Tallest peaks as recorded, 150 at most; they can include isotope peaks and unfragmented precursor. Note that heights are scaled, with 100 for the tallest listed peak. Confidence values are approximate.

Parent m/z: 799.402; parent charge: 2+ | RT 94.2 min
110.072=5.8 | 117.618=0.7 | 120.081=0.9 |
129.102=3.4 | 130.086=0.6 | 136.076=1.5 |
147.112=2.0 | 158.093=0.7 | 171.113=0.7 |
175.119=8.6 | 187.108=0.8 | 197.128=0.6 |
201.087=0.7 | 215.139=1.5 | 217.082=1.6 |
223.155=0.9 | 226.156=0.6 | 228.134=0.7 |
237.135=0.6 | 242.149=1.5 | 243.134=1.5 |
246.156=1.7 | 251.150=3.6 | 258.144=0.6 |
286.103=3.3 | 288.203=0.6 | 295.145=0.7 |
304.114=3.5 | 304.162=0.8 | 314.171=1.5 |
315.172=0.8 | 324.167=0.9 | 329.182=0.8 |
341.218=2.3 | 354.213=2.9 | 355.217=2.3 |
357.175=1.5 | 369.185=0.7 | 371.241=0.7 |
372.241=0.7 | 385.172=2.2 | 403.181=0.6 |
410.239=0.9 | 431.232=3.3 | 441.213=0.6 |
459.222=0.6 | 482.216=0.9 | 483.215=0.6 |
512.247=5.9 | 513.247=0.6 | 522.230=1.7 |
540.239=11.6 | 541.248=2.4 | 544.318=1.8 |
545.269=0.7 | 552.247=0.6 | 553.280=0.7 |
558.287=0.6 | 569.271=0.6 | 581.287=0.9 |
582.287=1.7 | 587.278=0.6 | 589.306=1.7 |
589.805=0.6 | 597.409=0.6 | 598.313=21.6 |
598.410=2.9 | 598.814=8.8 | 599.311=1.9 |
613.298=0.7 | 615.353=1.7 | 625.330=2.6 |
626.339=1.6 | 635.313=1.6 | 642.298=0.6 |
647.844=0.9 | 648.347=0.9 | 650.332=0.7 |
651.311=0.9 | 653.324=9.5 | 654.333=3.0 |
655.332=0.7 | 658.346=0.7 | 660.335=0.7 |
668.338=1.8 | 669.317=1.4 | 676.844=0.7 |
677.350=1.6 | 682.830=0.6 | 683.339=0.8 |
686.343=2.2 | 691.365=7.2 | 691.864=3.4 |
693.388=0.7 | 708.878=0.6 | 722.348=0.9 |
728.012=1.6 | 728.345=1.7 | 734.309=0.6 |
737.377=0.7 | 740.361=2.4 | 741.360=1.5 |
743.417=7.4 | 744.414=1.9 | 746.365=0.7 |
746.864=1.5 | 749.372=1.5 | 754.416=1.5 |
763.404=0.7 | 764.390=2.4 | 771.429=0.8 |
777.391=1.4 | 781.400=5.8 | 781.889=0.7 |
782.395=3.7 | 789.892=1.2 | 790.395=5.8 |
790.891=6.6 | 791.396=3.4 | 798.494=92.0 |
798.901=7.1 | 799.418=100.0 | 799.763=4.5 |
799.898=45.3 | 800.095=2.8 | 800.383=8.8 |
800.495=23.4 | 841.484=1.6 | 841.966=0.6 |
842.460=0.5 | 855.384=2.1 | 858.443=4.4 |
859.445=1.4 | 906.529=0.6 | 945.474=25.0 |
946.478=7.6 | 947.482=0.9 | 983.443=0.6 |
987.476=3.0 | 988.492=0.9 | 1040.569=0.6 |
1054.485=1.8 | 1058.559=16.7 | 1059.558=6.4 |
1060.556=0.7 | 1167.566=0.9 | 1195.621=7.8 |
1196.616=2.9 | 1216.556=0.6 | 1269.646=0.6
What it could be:
1. TDSVHLSDQAINAAR | 99%
Elemental formula: C65H108N22O25 | Monoisotopic mass: 1596.7856 Da | Matched intensity: 39% | Backbone bonds with an ion: 12 of 14 | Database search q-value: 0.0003 | Order not fixed by the main ion series: T1-D2, N12-A13
Peak labels: 175.119 (y1), 246.156 (y2), 431.232 (y4), 544.318 (y5), 615.353 (y6), 743.417 (y7), 858.443 (y8), 945.474 (y9), 1058.559 (y10), 1195.621 (y11), 598.313 (y11^2), 647.844 (y12^2), 691.365 (y13^2), 217.082 (b2), 304.114 (b3), 403.181 (b4), 540.239 (b5), 653.324 (b6), 740.361 (b7), 855.384 (b8), 983.443 (b9), 1054.485 (b10), 1167.566 (b11), 158.093 (y1-17), 589.306 (y11-18^2), 286.103 (b3-18), 385.172 (b4-18), 522.230 (b5-18), 635.313 (b6-18), 722.348 (b7-18), 512.247 (a5), 625.330 (a6), 790.395 (parent-18^2), 790.891 (parent-17^2), 187.108 (internal SV), 223.155 (internal HL-28), 228.134 (internal IN), 237.135 (internal VH), 251.150 (internal HL), 324.167 (internal SVH), 110.072 (imm. H), 513.247 (a5 iso1), 541.248 (b5 iso1), 589.805 (y11-18^2 iso1), 598.814 (y11^2 iso1), 599.311 (y11^2 iso2), 626.339 (a6 iso1), 648.347 (y12^2 iso1), 654.333 (b6 iso1), 655.332 (b6 iso2), 691.864 (y13^2 iso1), 741.360 (b7 iso1), 744.414 (y7 iso1), 791.396 (parent-17^2 iso1), 859.445 (y8 iso1), 946.478 (y9 iso1), 947.482 (y9 iso2), 1059.558 (y10 iso1), 1060.556 (y10 iso2), 1196.616 (y11 iso1)

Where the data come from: Digestion: trypsin. Fragmentation was carried out by HCD, with Q Exactive as the instrument.